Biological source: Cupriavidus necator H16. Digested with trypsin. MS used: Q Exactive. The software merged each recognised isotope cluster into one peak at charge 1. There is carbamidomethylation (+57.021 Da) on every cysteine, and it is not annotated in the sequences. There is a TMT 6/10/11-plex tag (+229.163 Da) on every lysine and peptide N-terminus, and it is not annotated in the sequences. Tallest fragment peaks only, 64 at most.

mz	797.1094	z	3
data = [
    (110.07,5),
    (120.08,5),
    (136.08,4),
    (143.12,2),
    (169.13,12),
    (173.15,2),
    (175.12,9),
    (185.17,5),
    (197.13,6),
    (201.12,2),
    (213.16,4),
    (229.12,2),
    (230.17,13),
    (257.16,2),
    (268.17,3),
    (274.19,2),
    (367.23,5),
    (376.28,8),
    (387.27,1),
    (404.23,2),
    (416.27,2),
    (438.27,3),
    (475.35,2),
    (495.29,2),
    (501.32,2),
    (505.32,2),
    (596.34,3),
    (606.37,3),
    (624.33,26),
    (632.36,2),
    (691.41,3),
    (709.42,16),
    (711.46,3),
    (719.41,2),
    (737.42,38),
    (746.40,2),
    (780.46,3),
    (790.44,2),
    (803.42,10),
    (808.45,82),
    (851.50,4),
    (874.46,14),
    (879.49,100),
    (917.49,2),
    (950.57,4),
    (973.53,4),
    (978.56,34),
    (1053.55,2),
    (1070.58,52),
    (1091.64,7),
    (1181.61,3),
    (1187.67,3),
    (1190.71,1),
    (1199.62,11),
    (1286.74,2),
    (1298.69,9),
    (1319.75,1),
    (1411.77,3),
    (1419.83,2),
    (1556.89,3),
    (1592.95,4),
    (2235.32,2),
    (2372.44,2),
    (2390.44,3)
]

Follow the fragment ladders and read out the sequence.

Precursor m/z 797.1094, charge 3+, neutral mass 2388.306 Da.

The y-ion series, read from the C-terminus, with a start of 19.018 (water plus a proton):
y1 175.12: +156.10 = R
y2 274.19: +99.07 = V
y3 387.27: +113.08 = L/I
y4 501.32: +114.05 = N
y5 632.36: +131.04 = M
y6 746.40: +114.04 = N
y7 803.42: +57.02 = G
y8 874.46: +71.04 = A
y9 973.53: +99.07 = V
y10 1070.58: +97.05 = P
y11 1199.62: +129.04 = E
y12 1298.69: +99.07 = V
y13 1411.77: +113.08 = L/I
How far from the last y ion to MH+? 977.54 = a gap, not read here

The b series is read from the N-terminus and starts from a proton (1.007):
b1 367.23: +366.22 = H with the terminal +229.16
b2 438.27: +71.04 = A
b3 495.29: +57.02 = G
b4 624.33: +129.04 = E
b5 737.42: +113.09 = L/I
b6 808.45: +71.03 = A
b7 879.49: +71.04 = A
b8 978.56: +99.07 = V
b9 1091.64: +113.08 = L/I
b10 1190.71: +99.07 = V
b11 1319.75: +129.04 = E

Peptide: HAGEIAAVIVEPVAGNMNLVR | calculated mass: 2388.315 Da. The steps do not tell L from I, so the letters chosen there are not shown by the ladders.

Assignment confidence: 99%
Fragment ions: y1 at 175.12, y2 at 274.19, y3 at 387.27, y4 at 501.32, y5 at 632.36, y6 at 746.40, y7 at 803.42, y8 at 874.46, y9 at 973.53, y10 at 1070.58, y11 at 1199.62, y12 at 1298.69, y13 at 1411.77, b1 at 367.23, b2 at 438.27, b3 at 495.29, b4 at 624.33, b5 at 737.42, b6 at 808.45, b7 at 879.49, b8 at 978.56, b9 at 1091.64, b10 at 1190.71, b11 at 1319.75, y2-NH3 at 257.16, y10-NH3 at 1053.55, y11-H2O at 1181.61, b5-H2O at 719.41, b6-H2O at 790.44, a4 at 596.34, a5 at 709.42, a6 at 780.46, a7 at 851.50, a8 at 950.57, internal PV-CO at 169.13, internal VI-CO at 185.17, internal PV at 197.13, internal VE-CO at 201.12, internal VI at 213.16, internal VE at 229.12, internal PVA at 268.17, imm(H) at 110.07, tag ion at 230.17